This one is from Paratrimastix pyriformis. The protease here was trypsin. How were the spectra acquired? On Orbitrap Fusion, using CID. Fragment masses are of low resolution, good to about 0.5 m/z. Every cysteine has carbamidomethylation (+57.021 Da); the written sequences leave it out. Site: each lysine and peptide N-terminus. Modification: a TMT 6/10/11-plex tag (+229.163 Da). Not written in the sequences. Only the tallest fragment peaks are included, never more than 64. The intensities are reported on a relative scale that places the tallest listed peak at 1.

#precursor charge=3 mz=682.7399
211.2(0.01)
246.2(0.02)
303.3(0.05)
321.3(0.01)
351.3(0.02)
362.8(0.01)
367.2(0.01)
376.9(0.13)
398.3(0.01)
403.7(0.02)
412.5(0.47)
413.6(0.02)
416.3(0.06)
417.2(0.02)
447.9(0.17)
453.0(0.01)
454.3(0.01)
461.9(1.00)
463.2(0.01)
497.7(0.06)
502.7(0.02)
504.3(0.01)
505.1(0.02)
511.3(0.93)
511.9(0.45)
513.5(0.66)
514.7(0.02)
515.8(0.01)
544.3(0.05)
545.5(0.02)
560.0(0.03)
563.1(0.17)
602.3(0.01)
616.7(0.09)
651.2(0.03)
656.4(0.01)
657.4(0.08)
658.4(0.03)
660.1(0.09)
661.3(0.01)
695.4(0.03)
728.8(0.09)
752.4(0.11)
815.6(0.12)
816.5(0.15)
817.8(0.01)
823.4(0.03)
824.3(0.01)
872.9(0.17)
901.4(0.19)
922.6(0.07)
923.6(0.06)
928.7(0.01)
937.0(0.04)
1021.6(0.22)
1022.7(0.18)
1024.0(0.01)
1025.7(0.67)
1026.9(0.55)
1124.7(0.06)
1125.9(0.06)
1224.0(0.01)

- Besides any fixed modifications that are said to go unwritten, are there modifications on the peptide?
  Nope.

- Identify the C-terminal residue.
  Residue: arginine (R).

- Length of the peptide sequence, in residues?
  18 amino acid residues.

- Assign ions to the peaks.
  246.2 (y2); 303.3 (y3); 376.9 (b5++); 412.5 (b6++); 416.3 (y4); 417.2 (y4 isotope); 461.9 (b7++); 511.3 (b8++); 513.5 (y10++); 544.3 (y5); 545.5 (y5 isotope); 560.0 (b9++); 563.1 (y11++); 616.7 (b10++); 657.4 (y6); 658.4 (y6 isotope); 660.1 (b11++); 695.4 (b12++); 752.4 (b5 or b13++); 815.6 (y8); 823.4 (b6); 824.3 (b6 isotope); 872.9 (b15++); 901.4 (b16++); 922.6 (b7); 1021.6 (b8); 1022.7 (b8 isotope); 1025.7 (y10); 1026.9 (y10 isotope); 1124.7 (y11)

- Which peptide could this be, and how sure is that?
  HSLGQAVVPISALQIGAR
Estimated confidence: 0.99

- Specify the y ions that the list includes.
  y2, y3, y4, y5, y6, y8, y10 and y11.

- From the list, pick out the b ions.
  b5, b6, b7, b8, b9, b10, b11, b12, b15 and b16.